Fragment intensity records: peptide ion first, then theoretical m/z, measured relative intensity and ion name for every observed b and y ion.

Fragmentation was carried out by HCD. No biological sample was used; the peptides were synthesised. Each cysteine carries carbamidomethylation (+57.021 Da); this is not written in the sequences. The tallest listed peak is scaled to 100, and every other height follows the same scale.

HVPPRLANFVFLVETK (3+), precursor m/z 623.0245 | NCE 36
147.113 = 22 <y1+>
237.135 = 100 <b2+>
248.160 = 48 <y2+>
334.187 = 2 <b3+>
377.203 = 14 <y3+>
443.256 = 1 <b8++>
476.271 = 13 <y4+>
516.791 = 4 <b9++>
566.325 = 8 <b10++>
589.356 = 7 <y5+>
639.859 = 7 <b11++>
640.866 = 3 <y11++>
696.401 = 3 <b12++>
736.424 = 6 <y6+>
767.443 = 2 <y13++>
815.969 = 38 <y14++>
865.504 = 4 <y15++>
1032.574 = 1 <b9+>
1131.642 = 2 <b10+>
1278.711 = 2 <b11+>

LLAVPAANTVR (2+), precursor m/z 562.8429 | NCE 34
175.119 = 4 <y1+>
227.175 = 43 <b2+>
298.213 = 39 <b3+>
364.706 = 11 <y7++>
397.281 = 1 <b4+>
414.240 = 1 <y8++>
489.278 = 1 <y4+>
560.315 = 4 <y5+>
631.352 = 5 <y6+>
728.405 = 100 <y7+>
827.473 = 7 <y8+>
898.510 = 21 <y9+>
1011.595 = 1 <y10+>

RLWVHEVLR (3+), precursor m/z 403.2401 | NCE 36
175.119 = 66 <y1+>
228.640 = 4 <b3++>
270.192 = 25 <b2+>
288.203 = 16 <y2+>
327.190 = 25 <y5++>
346.703 = 12 <b5++>
387.271 = 50 <y3+>
411.224 = 7 <b6++>
456.272 = 70 <b3+>
516.314 = 100 <y4+>
526.306 = 2 <y8++>
555.340 = 66 <b4+>
653.373 = 32 <y5+>
692.399 = 5 <b5+>
752.441 = 5 <y6+>

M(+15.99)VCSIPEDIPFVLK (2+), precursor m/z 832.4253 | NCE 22
247.111 = 8 <b2+>
260.197 = 3 <y2+>
407.142 = 17 <b3+>
494.174 = 6 <b4+>
603.386 = 11 <y5+>
607.258 = 21 <b5+>
709.373 = 4 <y12++>
716.471 = 3 <y6+>
831.497 = 1 <y7+>
1057.593 = 100 <y9+>
1061.464 = 5 <b9+>
1170.677 = 5 <y10+>
1257.709 = 8 <y11+>
1404.654 = 2 <b12+>
1417.740 = 10 <y12+>

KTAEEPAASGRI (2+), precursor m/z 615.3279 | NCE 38
132.102 = 1 <y1+>
230.150 = 7 <b2+>
288.203 = 2 <y2+>
301.187 = 2 <b3+>
336.195 = 4 <y7++>
345.224 = 3 <y3+>
430.230 = 3 <b4+>
432.257 = 6 <y4+>
503.294 = 6 <y5+>
549.781 = 6 <b11++>
559.272 = 38 <b5+>
574.331 = 7 <y6+>
671.383 = 100 <y7+>
798.399 = 4 <b8+>
800.426 = 25 <y8+>
885.431 = 3 <b9+>
929.469 = 18 <y9+>
942.453 = 1 <b10+>
1000.506 = 45 <y10+>
1101.553 = 42 <y11+>